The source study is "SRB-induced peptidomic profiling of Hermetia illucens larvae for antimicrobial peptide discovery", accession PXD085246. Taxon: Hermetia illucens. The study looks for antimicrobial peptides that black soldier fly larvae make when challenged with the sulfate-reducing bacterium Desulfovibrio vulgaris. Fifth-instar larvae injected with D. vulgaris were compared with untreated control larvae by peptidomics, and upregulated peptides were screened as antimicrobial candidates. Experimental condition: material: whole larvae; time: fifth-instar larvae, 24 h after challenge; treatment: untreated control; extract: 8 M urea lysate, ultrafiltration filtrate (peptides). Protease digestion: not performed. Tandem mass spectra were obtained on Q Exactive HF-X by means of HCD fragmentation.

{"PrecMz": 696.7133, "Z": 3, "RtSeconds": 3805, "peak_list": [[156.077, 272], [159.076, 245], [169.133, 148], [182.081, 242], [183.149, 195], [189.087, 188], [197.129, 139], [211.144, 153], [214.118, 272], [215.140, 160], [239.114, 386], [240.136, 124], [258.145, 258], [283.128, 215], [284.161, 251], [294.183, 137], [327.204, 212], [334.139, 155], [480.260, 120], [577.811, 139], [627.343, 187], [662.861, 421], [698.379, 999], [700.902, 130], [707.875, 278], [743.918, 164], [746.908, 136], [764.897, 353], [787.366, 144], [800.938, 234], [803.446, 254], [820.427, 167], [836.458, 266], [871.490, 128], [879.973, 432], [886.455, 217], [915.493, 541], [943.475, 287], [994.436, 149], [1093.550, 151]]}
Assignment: THGLAGPVLGGHGVAAPIISTY
Match probability: 90%
Modifications: none | Molecular formula: C95H150N26O27 | Calculated mass: 2087.1164 Da | Precursor error: +0.8 ppm | Intensity explained: 36% | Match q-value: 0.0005 | Protein: Uncharacterized protein (HERILL_LOCUS4017, A0A7R8YQ07) | Protein positions: 49-70 | Neutral mass: 2087.118 Da | Order not shown by the fragments: T1-H2, G3-A5, G6-G13, I19-S20
Fragment ions:
mz,ion
182.081,y1
239.114,b2
240.136,int(AAP)
283.128,y2
327.204,int(VLGG)
480.260,b5
577.811,b13^2+
627.343,b14^2+
662.861,b15^2+
698.379,b16^2+
746.908,b17^2+
803.446,b18^2+